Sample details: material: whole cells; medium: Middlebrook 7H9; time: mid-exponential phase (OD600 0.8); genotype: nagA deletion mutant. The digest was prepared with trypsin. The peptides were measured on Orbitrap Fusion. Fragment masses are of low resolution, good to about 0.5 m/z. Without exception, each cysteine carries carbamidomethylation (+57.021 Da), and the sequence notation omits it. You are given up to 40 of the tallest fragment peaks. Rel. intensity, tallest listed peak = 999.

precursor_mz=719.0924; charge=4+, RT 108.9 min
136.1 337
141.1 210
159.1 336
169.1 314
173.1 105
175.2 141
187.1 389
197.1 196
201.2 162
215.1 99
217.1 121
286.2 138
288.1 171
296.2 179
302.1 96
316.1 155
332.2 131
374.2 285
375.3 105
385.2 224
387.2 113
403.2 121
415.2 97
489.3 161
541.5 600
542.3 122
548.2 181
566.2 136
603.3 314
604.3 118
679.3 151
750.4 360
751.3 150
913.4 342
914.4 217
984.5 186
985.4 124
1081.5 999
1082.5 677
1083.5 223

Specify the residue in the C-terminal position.
Arginine (R).

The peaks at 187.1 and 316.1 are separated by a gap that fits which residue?
The observed gap, 129.0, agrees with the residue mass of glutamate (E), 129.0.

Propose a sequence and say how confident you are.
- DAESYLGEDITDAVITVPAYFNDAQR (almost certain, 99%)

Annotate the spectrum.
y9+ = 1081.5; y9+ isotope = 1082.5; y9++ = 541.5; b2+ = 187.1; y6+ = 750.4; y7+ = 913.4; imm(Y) = 136.1; a2+ = 159.1; b2-H2O+ = 169.1; y5+ = 603.3; y3+ = 374.2; b4-H2O+ = 385.2; y7+ isotope = 914.4; y8+ = 984.5; b5-H2O+ = 548.2; a3+ = 288.1; y4+ = 489.3; b3+ = 316.1; b6+ = 679.3; y6+ isotope = 751.3; y1+ = 175.2; y2-NH3+ = 286.2; b5+ = 566.2; y8+ isotope = 985.4; b4+ = 403.2; y5+ isotope = 604.3; y5++ = 302.1